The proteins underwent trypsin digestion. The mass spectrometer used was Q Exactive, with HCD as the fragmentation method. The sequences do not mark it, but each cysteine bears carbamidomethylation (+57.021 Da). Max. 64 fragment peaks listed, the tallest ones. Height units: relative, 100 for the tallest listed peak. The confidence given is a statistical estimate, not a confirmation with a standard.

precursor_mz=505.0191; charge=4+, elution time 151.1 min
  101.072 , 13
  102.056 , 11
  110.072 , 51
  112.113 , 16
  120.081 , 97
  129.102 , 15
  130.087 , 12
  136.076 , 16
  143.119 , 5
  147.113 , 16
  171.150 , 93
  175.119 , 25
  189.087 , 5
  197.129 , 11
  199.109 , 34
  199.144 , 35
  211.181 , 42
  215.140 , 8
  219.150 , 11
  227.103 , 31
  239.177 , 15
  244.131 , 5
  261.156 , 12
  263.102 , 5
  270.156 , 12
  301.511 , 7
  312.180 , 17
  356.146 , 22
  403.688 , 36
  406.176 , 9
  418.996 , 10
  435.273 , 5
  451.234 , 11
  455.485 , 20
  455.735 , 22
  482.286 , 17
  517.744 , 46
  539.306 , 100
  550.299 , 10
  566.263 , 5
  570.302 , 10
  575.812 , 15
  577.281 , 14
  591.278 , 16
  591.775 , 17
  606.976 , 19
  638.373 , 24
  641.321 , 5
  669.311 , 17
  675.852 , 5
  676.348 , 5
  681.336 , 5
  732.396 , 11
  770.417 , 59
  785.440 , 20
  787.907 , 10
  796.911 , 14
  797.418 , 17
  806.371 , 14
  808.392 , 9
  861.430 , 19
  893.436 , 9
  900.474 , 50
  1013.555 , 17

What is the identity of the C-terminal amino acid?
Arginine [R].

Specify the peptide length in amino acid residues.
Length: 18 residues.

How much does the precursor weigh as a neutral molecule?
Using (m/z − 1.00728) × 4, the mass is 2016.047 Da.

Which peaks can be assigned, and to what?
175.12 -> y(1), 312.18 -> y(2), 482.29 -> y(4), 539.31 -> y(5), 270.16 -> y(5)^2+, 638.37 -> y(6), 785.44 -> y(7), 900.47 -> y(8), 1013.56 -> y(9), 575.81 -> y(10)^2+, 675.85 -> y(12)^2+, 732.40 -> y(13)^2+, 861.43 -> y(15)^2+, 606.98 -> y(16)^3+, 455.49 -> y(16)^4+, 199.14 -> b(2), 796.91 -> b(15)^2+, 550.30 -> b(10)-18^2+, 681.34 -> b(12)-18^2+, 787.91 -> b(15)-18^2+, 171.15 -> a(2), 197.13 -> int VP, 199.11 -> int PE-28, 227.10 -> int PE, 263.10 -> int DF, 356.15 -> int PEE, 451.23 -> int LAEH, 669.31 -> int PEELAE, 102.06 -> immonium E, 110.07 -> immonium H, 120.08 -> immonium F, 455.74 -> y(16)^4+ M+1, 676.35 -> y(12)^2+ M+1, 797.42 -> b(15)^2+ M+1

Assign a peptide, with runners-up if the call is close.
{"VVPEELAEHIDFVGGLHR": "99%"}